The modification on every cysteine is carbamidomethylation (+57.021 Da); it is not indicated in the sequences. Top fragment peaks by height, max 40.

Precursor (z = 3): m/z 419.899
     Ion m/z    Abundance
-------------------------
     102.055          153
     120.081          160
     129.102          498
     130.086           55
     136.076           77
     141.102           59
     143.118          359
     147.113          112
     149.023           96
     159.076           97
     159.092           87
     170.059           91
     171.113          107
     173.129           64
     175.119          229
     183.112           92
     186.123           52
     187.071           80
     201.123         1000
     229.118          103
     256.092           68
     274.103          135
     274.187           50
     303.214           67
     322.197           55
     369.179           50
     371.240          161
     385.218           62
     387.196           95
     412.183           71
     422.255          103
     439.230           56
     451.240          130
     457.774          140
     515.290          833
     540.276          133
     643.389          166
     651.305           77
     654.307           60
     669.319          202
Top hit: DLDASIKPDRK [0.99]
PTMs: none; Theoretical neutral mass: 1256.6725 Da; Backbone bonds with an ion: 7 of 10; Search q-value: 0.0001; Order taken from the database: D1-L2, S5-I6, P8-D9
Matched peaks: {"y1-H2O": 129.10, "y1-NH3": 130.09, "y1": 147.11, "internal AS": 159.08, "internal DA": 187.07, "a2": 201.12, "b2": 229.12, "internal DAS-H2O": 256.09, "internal DAS": 274.10, "y2": 303.21, "y5^2": 322.20, "y7^2": 422.26, "y8^2": 457.77, "y4": 515.29, "y5": 643.39}

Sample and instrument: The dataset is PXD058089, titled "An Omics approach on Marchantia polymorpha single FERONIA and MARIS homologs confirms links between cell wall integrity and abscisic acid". Sample source (organism): Marchantia polymorpha. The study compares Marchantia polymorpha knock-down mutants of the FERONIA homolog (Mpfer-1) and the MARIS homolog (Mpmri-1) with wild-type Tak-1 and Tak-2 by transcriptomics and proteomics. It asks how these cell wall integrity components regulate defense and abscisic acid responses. Sample conditions: run type: fraction series; material: thallus with rhizoids; pooled conditions: Tak-1, Tak-2, Mpfer-1, Mpmri-1; extract: strong cation exchange fractionation; fraction: SCX fraction 7. Protease used: trypsin. Recorded with HCD fragmentation (instrument: Q Exactive Plus).